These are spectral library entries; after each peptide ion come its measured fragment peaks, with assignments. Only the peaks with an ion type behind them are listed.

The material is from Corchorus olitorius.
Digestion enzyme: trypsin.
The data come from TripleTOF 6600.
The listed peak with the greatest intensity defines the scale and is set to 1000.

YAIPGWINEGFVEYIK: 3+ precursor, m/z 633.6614
<pre>
'207.109': 370 "a2"
'229.114': 48 "int(VE)"
'235.104': 921 "b2"
'260.194': 125 "y2"
'341.157': 636 "int(PGW)"
'348.188': 91 "b3"
'392.179': 27 "int(VEY)"
'423.255': 232 "y3"
'433.197': 15 "int(EGFV)"
'454.243': 168 "int(IPGW)"
'552.294': 428 "y4"
'568.282': 87 "int(PGWIN)"
'651.367': 664 "y5"
'660.342': 65 "a6"
'688.336': 570 "b6"
'697.328': 113 "int(PGWINE)"
'776.391': 127 "y13++"
'798.429': 155 "y6"
'855.451': 1000 "y7"
'984.487': 333 "y8"
'1081.518': 129 "y9-NH3"
'1098.535': 810 "y9"
</pre>
Match probability: 0.99

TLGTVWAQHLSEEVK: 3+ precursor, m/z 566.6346
<pre>
'215.140': 398 "b2"
'246.186': 213 "y2"
'355.206': 116 "b4-H2O"
'591.282': 194 "y5"
'613.799': 155 "y10++"
'614.309': 98 "y10++ iso1"
'663.348': 331 "y11++"
'687.346': 98 "y6-NH3"
'704.360': 115 "y6"
'711.364': 155 "b7-H2O"
'733.376': 194 "y13-H2O++"
'733.866': 252 "y13-NH3++"
'841.441': 603 "y7"
'952.507': 83 "y8-NH3"
'969.517': 77 "y8"
'1040.526': 255 "y9"
'1209.597': 77 "y10-NH3"
'1226.597': 212 "y10"
'1483.770': 1000 "y13"
'1596.884': 78 "y14"
</pre>
Match probability: 0.99

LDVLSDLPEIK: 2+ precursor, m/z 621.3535
<pre>
'201.128': 24 "a2"
'229.117': 190 "b2"
'260.205': 20 "y2"
'300.185': 14 "y5++"
'328.188': 101 "b3"
'415.212': 10 "int(DVLS)"
'486.285': 465 "y4"
'599.370': 61 "y5"
'714.410': 35 "y6"
'801.435': 1000 "y7"
'914.505': 198 "y8"
'1013.601': 26 "y9"
'1128.612': 20 "y10"
</pre>
Match probability: 0.99

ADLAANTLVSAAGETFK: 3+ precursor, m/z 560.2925
<pre>
'216.099': 31 "int(NT)"
'256.163': 62 "int(LAA)"
'300.161': 138 "b3"
'395.226': 77 "y3"
'539.252': 78 "b6-NH3"
'581.286': 234 "y5"
'639.284': 124 "b7-H2O"
'640.304': 146 "b7-NH3"
'652.333': 517 "y6"
'657.311': 113 "b7"
'723.364': 264 "y7"
'752.397': 107 "b8-H2O"
'770.414': 97 "b8"
'792.377': 62 "y8-H2O"
'810.392': 1000 "y8"
'909.460': 295 "y9"
'1022.516': 46 "y10"
</pre>
Match probability: 0.99

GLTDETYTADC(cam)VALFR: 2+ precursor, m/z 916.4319
<pre>
'254.148': 20 "b3-H2O"
'305.156': 16 "y2-NH3"
'369.170': 16 "b4-H2O"
'435.273': 62 "y3"
'506.316': 40 "y4"
'599.260': 19 "b6-H2O"
'605.378': 24 "y5"
'608.313': 20 "y10++"
'765.412': 159 "y6"
'780.331': 17 "b7"
'880.418': 66 "y7"
'951.458': 118 "y8"
'1034.494': 24 "y9-H2O"
'1052.518': 1000 "y9"
'1215.559': 544 "y10"
'1316.617': 315 "y11"
'1427.645': 20 "y12-H2O"
'1445.637': 58 "y12"
'1560.673': 26 "y13"
</pre>
Match probability: 0.99

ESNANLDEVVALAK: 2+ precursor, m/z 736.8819
<pre>
'218.147': 440 "y2"
'313.118': 1000 "b3-H2O"
'365.211': 250 "y7++"
'402.260': 313 "y4"
'501.324': 310 "y5"
'712.427': 251 "y7-NH3"
'729.434': 250 "y7"
'844.460': 570 "y8"
'955.392': 313 "b9-NH3"
'957.567': 695 "y9"
'1071.560': 248 "y10"
'1124.495': 188 "b11-H2O"
'1256.683': 189 "y12"
</pre>
Match probability: 0.99